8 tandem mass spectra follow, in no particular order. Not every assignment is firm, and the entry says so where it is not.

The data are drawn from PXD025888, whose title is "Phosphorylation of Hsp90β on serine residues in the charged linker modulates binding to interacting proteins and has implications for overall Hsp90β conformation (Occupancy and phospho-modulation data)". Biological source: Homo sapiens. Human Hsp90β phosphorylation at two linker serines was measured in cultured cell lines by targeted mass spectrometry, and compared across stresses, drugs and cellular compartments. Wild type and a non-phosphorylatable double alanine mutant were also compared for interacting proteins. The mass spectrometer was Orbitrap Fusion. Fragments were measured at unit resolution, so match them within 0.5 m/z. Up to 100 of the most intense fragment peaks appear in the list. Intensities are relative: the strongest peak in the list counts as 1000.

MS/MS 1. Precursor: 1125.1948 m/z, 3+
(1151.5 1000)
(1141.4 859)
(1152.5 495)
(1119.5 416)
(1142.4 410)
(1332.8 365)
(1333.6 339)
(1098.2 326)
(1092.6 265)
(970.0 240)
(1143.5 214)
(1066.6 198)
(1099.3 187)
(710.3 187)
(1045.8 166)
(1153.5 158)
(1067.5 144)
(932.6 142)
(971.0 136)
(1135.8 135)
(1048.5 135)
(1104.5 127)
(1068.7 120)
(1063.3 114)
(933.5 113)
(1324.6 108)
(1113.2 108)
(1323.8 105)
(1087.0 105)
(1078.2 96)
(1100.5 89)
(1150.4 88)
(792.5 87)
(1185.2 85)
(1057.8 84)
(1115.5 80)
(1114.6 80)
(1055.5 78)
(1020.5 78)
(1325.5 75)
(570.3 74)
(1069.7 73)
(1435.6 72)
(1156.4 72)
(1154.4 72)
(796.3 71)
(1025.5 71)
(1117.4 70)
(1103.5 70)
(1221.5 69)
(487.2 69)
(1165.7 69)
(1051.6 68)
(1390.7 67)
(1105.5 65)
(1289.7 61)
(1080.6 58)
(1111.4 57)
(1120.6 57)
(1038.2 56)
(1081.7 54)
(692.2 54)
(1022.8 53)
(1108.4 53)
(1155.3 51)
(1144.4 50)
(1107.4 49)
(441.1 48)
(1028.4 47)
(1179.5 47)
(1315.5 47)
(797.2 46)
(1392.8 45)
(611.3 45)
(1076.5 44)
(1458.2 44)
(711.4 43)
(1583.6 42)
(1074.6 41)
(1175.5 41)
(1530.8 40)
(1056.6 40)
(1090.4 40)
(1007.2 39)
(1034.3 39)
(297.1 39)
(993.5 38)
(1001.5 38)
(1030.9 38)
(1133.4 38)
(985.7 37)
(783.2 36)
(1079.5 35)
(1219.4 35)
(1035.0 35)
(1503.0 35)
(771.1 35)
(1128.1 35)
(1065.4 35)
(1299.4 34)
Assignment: unknown
Observed mass: 3372.563 Da

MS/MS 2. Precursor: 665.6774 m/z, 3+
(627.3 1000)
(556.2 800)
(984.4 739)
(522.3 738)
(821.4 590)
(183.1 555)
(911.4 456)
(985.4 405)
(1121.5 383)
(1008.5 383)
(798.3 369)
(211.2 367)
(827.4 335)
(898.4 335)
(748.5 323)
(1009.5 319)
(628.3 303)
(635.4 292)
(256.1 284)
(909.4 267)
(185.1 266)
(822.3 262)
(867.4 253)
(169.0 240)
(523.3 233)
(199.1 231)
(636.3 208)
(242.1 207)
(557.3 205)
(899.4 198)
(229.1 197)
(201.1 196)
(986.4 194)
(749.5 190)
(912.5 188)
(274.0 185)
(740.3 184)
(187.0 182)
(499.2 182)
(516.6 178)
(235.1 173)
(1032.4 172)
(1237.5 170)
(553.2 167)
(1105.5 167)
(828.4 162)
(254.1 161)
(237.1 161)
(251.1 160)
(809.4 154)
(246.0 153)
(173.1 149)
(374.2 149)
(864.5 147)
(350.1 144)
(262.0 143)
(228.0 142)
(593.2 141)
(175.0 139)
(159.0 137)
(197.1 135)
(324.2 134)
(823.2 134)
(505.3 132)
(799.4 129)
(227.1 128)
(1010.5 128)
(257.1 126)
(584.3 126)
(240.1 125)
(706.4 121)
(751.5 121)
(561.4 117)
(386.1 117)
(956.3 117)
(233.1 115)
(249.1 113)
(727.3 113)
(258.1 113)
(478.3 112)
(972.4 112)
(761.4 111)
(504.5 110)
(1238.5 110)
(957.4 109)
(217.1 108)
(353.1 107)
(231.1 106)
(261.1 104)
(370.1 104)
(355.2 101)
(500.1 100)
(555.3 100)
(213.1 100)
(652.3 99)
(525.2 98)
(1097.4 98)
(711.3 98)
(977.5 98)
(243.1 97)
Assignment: VHIADGLDYIASLAGGGEAR[Label:13C(6)15N(4)] (confidence 0.99)
Mods: a heavy SILAC label on R20
Explained intensity: 34%
Observed mass: 1994.010 Da
Peak annotations: 185.1 (y1), 211.2 (b4++), 237.1 (b2), 256.1 (y2), 350.1 (b3), 499.2 (y5), 556.2 (y6), 557.3 (y6 M+1), 593.2 (b6), 627.3 (y7), 706.4 (b7), 740.3 (y8), 809.4 (y9-H2O), 821.4 (b8), 822.3 (b8 M+1), 827.4 (y9), 828.4 (y9 M+1), 898.4 (y10), 899.4 (y10 M+1), 984.4 (b9), 985.4 (b9 M+1), 1097.4 (b10)

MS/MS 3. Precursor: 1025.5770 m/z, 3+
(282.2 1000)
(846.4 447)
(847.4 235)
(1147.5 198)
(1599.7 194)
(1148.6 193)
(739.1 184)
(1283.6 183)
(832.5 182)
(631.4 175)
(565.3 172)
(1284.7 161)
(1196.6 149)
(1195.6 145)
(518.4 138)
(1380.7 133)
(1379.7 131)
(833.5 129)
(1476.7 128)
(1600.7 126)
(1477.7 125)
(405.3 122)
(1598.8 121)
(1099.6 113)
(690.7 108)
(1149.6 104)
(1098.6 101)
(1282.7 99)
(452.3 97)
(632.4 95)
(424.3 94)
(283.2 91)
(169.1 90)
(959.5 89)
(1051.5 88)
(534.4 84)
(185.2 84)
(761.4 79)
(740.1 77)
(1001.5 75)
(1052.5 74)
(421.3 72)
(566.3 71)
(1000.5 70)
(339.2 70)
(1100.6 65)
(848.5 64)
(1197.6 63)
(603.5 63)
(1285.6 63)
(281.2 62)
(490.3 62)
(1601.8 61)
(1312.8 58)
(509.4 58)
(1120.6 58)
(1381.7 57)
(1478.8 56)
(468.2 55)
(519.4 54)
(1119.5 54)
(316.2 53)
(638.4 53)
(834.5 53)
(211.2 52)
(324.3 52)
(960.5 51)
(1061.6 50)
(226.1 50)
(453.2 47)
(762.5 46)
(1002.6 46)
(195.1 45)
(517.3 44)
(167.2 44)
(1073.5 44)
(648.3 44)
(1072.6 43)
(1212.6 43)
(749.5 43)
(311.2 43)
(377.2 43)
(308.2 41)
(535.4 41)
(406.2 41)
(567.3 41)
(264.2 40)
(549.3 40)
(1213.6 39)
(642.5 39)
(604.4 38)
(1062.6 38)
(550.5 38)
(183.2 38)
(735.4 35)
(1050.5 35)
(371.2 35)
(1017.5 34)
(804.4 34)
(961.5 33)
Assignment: GPALLPPPPQMLAPAFPPPLLLPPPTGDPR[Label:13C(6)15N(4)] (confidence 0.99)
Mods: a heavy SILAC label on R30
Explained intensity: 44%
Observed mass: 3073.709 Da
Peak annotations: 185.2 (y1), 226.1 (b3), 264.2 (y2-H2O), 282.2 (y2), 339.2 (b4), 452.3 (b5), 549.3 (b6), 690.7 (y13++ or b14++), 739.1 (y14++), 749.5 (y7), 846.4 (y8), 847.4 (y8 M+1), 959.5 (y9), 960.5 (y9 M+1), 1072.6 (y10), 1099.6 (b11), 1100.6 (b11 M+1), 1195.6 (b12-NH3), 1212.6 (b12), 1213.6 (b12 M+1), 1282.7 (y12), 1283.6 (b13), 1284.7 (b13 M+1), 1379.7 (y13), 1380.7 (b14), 1381.7 (b14 M+1), 1476.7 (y14), 1477.7 (y14 M+1), 1598.8 (b16)

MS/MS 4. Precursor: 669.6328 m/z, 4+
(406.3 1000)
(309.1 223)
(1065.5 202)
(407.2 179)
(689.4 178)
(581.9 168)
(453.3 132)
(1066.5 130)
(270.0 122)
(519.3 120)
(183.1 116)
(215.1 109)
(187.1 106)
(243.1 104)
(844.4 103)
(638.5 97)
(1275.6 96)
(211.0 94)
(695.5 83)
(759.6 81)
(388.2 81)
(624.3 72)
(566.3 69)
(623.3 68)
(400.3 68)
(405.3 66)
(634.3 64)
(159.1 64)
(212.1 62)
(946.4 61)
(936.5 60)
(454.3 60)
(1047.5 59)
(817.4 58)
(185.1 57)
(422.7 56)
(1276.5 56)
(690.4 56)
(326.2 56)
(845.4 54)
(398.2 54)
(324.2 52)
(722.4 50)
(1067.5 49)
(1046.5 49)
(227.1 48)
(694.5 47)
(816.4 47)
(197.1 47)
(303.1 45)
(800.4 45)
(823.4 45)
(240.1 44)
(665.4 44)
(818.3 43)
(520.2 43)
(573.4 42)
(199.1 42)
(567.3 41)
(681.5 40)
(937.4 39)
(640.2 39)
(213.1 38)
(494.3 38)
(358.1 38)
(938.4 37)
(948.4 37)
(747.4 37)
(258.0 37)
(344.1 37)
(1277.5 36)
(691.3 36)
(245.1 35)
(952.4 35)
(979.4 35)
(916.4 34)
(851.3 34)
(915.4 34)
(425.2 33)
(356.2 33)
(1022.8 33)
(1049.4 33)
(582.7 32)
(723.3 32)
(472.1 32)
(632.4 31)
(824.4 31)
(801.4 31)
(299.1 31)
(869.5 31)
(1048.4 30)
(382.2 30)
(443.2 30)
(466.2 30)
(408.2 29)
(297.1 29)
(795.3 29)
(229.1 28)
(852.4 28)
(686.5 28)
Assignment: LTEVK[Label:13C(6)15N(2)]DELEPLLELVEQGIIPPGK[Label:13C(6)15N(2)] (confidence 0.99)
Mods: a heavy SILAC label on K5 and a heavy SILAC label on K24
Explained intensity: 50%
Observed mass: 2674.502 Da
Peak annotations: 187.1 (a2), 197.1 (b2-H2O), 215.1 (b2), 309.1 (y3), 344.1 (b3), 388.2 (y4-H2O), 406.3 (y4), 407.2 (y4 M+1), 443.2 (b4), 519.3 (y5), 520.2 (y5 M+1), 581.9 (b10++), 632.4 (y6), 638.5 (b11++), 689.4 (y7), 690.4 (y7 M+1), 759.6 (b13++), 800.4 (y8-NH3), 817.4 (y8), 823.4 (b7), 936.5 (b8), 937.4 (b8 M+1), 946.4 (y9), 1047.5 (b9-H2O), 1048.4 (b9-H2O M+1), 1065.5 (b9), 1066.5 (b9 M+1), 1275.6 (b11), 1276.5 (b11 M+1)

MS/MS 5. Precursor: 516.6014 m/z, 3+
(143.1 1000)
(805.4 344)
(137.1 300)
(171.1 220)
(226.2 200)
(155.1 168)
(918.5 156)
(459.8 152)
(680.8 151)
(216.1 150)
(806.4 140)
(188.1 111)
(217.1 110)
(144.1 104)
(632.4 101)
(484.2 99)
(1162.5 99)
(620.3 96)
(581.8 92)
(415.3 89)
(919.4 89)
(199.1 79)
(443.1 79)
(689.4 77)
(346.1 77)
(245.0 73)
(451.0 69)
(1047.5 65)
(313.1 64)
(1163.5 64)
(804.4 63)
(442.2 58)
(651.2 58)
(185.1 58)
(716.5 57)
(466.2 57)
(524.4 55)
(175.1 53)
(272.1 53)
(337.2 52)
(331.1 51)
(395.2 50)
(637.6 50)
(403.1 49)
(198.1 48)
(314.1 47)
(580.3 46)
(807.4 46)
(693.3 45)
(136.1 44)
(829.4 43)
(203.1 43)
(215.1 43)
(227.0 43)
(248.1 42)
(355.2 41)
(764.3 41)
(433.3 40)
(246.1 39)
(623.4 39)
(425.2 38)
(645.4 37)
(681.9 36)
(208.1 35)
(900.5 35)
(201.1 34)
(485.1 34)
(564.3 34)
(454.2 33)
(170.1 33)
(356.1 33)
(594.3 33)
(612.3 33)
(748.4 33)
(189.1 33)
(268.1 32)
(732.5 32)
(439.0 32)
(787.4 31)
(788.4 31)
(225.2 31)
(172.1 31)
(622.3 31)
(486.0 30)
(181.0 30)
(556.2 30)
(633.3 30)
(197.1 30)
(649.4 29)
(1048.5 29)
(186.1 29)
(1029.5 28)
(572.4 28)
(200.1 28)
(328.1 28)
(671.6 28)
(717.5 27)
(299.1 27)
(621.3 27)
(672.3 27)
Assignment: GLNTDELGQK[Label:13C(6)15N(2)]EEAK[Label:13C(6)15N(2)] (confidence 0.99)
Mods: a heavy SILAC label on K10 and a heavy SILAC label on K14
Explained intensity: 52%
Observed mass: 1546.782 Da
Peak annotations: 137.1 (y1-H2O), 143.1 (a2), 155.1 (y1), 171.1 (b2), 208.1 (y2-H2O), 226.2 (y2), 268.1 (b3-NH3), 337.2 (y3-H2O), 355.2 (y3), 459.8 (y8++), 466.2 (y4-H2O), 484.2 (y4), 485.1 (y4 M+1), 581.8 (y10++), 620.3 (y5), 621.3 (y5 M+1), 632.4 (y11++), 680.8 (y12-NH3++ or y12-H2O++), 748.4 (y6), 805.4 (y7), 806.4 (y7 M+1), 918.5 (y8), 919.4 (y8 M+1), 1162.5 (y10), 1163.5 (y10 M+1)

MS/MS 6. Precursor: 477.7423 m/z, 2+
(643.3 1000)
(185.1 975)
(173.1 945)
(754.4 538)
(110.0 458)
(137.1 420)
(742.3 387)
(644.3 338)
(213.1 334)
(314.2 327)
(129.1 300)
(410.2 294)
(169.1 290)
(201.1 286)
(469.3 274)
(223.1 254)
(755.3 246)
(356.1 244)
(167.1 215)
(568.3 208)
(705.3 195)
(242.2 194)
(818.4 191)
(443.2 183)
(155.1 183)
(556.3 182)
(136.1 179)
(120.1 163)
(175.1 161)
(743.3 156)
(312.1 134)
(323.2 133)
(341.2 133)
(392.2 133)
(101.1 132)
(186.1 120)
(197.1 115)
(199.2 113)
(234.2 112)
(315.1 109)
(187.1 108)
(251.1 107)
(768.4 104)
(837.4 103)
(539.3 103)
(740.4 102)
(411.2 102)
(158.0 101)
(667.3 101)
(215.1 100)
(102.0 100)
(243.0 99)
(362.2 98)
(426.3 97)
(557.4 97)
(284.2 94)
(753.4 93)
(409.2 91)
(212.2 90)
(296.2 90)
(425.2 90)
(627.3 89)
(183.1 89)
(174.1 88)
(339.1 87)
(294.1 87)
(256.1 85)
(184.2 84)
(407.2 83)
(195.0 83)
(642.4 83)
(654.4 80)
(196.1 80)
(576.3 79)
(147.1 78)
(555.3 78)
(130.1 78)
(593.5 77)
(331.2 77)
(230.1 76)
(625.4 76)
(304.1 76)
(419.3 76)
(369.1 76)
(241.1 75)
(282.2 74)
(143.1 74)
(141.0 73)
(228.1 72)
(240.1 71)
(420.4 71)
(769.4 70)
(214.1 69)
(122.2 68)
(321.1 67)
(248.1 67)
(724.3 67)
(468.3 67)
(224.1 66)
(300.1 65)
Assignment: DPVSIEER[Label:13C(6)15N(4)] (confidence 0.99)
Mods: a heavy SILAC label on R8
Explained intensity: 29%
Observed mass: 953.470 Da
Peak annotations: 185.1 (y1), 195.0 (b2-H2O), 213.1 (b2), 284.2 (a3), 294.1 (b3-H2O), 296.2 (y2-H2O), 312.1 (b3), 314.2 (y2), 425.2 (y3-H2O), 443.2 (y3), 539.3 (y4-NH3), 556.3 (y4), 625.4 (y5-H2O), 643.3 (y5), 644.3 (y5 M+1), 724.3 (y6-H2O), 742.3 (y6), 743.3 (y6 M+1)

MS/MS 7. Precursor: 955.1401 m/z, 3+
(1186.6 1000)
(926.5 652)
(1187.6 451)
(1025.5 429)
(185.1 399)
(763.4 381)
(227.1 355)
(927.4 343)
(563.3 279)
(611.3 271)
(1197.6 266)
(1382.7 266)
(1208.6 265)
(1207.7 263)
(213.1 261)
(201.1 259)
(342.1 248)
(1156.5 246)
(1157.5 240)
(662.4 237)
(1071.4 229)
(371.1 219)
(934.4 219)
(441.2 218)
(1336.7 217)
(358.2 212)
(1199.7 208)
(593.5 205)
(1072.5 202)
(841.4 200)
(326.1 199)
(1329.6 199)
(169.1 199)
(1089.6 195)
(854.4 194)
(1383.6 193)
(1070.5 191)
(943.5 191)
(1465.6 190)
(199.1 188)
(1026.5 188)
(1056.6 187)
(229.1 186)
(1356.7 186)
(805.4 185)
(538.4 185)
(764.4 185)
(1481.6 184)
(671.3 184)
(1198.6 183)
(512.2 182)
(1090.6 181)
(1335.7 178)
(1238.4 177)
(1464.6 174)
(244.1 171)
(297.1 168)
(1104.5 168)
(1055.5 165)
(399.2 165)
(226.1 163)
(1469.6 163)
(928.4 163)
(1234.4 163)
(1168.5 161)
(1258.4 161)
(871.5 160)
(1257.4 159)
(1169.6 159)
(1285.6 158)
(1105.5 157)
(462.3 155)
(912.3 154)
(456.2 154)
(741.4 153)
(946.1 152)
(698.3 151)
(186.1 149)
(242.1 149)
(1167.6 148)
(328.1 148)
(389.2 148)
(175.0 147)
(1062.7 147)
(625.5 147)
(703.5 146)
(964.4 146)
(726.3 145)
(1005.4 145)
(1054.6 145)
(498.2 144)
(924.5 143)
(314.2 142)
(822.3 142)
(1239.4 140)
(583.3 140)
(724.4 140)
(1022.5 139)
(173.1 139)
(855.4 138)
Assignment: QGWTVLHEAVSTGDPEMVYTVLQHR[Label:13C(6)15N(4)] (confidence 0.99)
Mods: a heavy SILAC label on R25
Explained intensity: 29%
Observed mass: 2862.398 Da
Peak annotations: 169.1 (b2-NH3), 185.1 (y1), 563.3 (y4), 662.4 (y5), 741.4 (b14++), 763.4 (y6), 764.4 (y6 M+1), 805.4 (b7-NH3), 822.3 (b7), 854.4 (b16++), 926.5 (y7), 927.4 (y7 M+1), 934.4 (b8-NH3), 1022.5 (b9), 1025.5 (y8), 1026.5 (y8 M+1), 1104.5 (b10-NH3), 1156.5 (y9), 1207.7 (b22++), 1208.6 (b11), 1285.6 (y10), 1382.7 (y11), 1383.6 (y11 M+1), 1481.6 (b14)

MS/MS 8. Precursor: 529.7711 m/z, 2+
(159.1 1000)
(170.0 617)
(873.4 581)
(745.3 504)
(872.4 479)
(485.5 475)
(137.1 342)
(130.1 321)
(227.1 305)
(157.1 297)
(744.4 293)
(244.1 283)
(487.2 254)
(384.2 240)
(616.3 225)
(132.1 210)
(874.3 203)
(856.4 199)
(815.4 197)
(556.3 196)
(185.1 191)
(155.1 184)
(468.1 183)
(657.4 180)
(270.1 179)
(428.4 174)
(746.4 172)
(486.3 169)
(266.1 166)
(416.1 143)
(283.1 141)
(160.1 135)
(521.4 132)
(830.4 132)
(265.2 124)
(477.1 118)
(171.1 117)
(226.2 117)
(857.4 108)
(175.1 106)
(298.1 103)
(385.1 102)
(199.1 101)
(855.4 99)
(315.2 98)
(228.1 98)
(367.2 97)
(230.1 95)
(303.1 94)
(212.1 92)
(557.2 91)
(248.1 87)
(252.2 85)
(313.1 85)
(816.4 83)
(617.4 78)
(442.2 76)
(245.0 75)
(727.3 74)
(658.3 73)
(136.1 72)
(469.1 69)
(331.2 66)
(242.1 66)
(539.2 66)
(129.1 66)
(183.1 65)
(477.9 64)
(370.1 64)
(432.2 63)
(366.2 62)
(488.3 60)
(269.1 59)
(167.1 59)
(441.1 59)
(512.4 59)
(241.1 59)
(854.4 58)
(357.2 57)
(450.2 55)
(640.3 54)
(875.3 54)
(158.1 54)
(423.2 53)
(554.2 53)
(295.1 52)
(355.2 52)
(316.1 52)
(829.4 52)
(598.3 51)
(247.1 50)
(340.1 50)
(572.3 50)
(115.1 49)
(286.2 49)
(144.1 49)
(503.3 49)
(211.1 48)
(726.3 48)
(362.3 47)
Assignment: WGASTATTQK[Label:13C(6)15N(2)] (confidence 0.99)
Mods: a heavy SILAC label on K10
Explained intensity: 26%
Observed mass: 1057.528 Da
Peak annotations: 137.1 (y1-H2O), 155.1 (y1), 226.2 (b2-H2O), 244.1 (b2), 265.2 (y2-H2O), 266.1 (y2-NH3), 283.1 (y2), 315.2 (b3), 366.2 (y3-H2O), 367.2 (y3-NH3), 384.2 (y3 or b4-H2O), 503.3 (b5), 556.3 (y5 or b6-H2O), 640.3 (y6-NH3), 657.4 (y6), 658.3 (y6 M+1), 726.3 (y7-H2O), 744.4 (y7), 815.4 (y8), 816.4 (y8 M+1), 854.4 (y9-H2O), 855.4 (y9-NH3), 872.4 (y9)